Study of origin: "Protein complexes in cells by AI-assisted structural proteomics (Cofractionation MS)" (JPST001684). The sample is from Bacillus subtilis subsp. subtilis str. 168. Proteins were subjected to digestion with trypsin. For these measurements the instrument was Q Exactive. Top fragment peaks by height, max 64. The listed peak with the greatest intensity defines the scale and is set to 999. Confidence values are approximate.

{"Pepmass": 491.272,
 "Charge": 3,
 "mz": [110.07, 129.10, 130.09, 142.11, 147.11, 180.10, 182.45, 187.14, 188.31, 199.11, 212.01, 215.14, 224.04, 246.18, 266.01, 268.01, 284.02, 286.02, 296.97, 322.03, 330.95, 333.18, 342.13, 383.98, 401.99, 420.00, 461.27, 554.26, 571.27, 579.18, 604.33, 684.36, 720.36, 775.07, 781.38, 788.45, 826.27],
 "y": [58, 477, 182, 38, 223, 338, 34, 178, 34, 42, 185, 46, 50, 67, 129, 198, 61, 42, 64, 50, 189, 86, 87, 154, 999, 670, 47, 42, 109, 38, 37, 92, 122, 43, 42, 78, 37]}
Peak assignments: 147.11 (y1), 333.18 (y3), 461.27 (y4), 788.45 (y7), 571.27 (b5), 684.36 (b6), 129.10 (y1-H2O), 130.09 (y1-NH3)
First choice: KPEDTIVDIKGEK, 90%
Modified residues: none
Calculated monoisotopic mass: 1470.7930 Da
Share of listed intensity explained: 24%
Backbone bonds with an ion: 5 of 12
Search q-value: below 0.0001
From protein: Protein AroA(G) (aroA, P39912)
Measured neutral mass: 1470.794 Da
Residues the ladder does not order: K1-T5, V7-I9, G11-E12